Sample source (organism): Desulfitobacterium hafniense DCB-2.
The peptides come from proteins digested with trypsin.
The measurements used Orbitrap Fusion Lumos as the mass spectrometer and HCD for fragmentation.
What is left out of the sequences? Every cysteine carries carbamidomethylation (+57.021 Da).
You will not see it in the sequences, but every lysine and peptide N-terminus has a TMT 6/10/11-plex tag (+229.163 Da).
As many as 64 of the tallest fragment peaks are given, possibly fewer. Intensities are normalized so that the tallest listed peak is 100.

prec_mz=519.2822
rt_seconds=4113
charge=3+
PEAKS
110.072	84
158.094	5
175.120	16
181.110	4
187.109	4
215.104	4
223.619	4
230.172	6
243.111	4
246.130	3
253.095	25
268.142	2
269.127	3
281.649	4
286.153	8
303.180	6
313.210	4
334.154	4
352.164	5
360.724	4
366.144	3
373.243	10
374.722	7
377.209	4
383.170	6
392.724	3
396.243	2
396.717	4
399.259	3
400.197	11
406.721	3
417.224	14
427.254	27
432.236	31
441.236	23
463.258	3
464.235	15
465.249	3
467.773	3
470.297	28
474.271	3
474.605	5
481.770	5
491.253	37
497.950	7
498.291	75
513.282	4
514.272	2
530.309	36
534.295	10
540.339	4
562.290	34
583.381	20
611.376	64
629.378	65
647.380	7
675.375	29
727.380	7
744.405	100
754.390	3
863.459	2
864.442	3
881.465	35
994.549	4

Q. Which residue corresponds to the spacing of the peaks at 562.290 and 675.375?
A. Difference 113.085, in line with leucine or isoleucine (L/I) (residue mass 113.084).

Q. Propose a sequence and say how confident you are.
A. M(+15.99)NALHDVLNQR
Confidence in the match: very high, 99%

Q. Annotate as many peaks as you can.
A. [(175.120, "y1"), (303.180, "y2"), (417.224, "y3"), (530.309, "y4"), (629.378, "y5"), (744.405, "y6"), (881.465, "y7"), (441.236, "y7²⁺"), (994.549, "y8"), (377.209, "b1"), (491.253, "b2"), (562.290, "b3"), (675.375, "b4"), (406.721, "b5²⁺"), (464.235, "b6²⁺"), (158.094, "y1-NH3"), (286.153, "y2-NH3"), (400.197, "y3-NH3"), (727.380, "y6-NH3"), (863.459, "y7-H2O"), (864.442, "y7-NH3"), (432.236, "y7-H2O²⁺"), (427.254, "b2-CH4SO"), (498.291, "b3-CH4SO"), (611.376, "b4-CH4SO"), (463.258, "a2"), (534.295, "a3"), (647.380, "a4"), (497.950, "parent-CH4SO³⁺"), (513.282, "parent-H2O³⁺"), (187.109, "DV-CO internal"), (215.104, "DV internal"), (243.111, "NQ internal"), (253.095, "HD internal"), (352.164, "HDV internal"), (465.249, "LHDV internal"), (110.072, "imm H"), (230.172, "intact tag")]